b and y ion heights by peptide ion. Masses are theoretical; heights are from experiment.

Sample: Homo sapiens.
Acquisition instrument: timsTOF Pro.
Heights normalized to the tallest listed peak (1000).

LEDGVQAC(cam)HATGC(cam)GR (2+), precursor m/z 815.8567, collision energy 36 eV
358.161  1000 = b3; 415.182  316 = b4; 449.193  557 = y4; 514.251  335 = b5
550.240  380 = y5; 621.277  912 = y6; 642.309  184 = b6; 758.336  519 = y7
918.367  342 = y8; 989.404  696 = y9; 1010.436  532 = b9; 1117.463  367 = y10
1216.531  184 = y11

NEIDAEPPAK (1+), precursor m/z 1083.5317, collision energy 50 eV
244.093  886 = b2; 472.204  857 = b4; 541.298  857 = y5; 612.335  638 = y6
672.284  1000 = b6; 727.362  791 = y7; 840.446  457 = y8; 969.489  105 = y9

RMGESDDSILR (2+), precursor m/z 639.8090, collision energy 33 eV
401.287  124 = y3; 474.213  470 = b4; 488.319  1000 = y4; 561.245  249 = b5
603.346  530 = y5; 676.272  395 = b6; 791.299  643 = b7; 805.405  346 = y7
878.331  324 = b8; 991.415  638 = b9; 991.469  395 = y9; 1104.499  265 = b10
1122.510  357 = y10

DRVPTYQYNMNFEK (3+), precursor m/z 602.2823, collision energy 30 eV
272.135  735 = b2; 371.204  271 = b3; 423.224  434 = y3; 473.210  485 = y7++
537.267  485 = y4; 569.304  719 = b5; 668.307  291 = y5; 669.295  689 = y10++
732.367  240 = b6; 767.356  571 = y12++; 782.350  510 = y6; 845.406  648 = y13++
860.426  1000 = b7; 945.413  505 = y7; 1023.489  617 = b8; 1073.472  204 = y8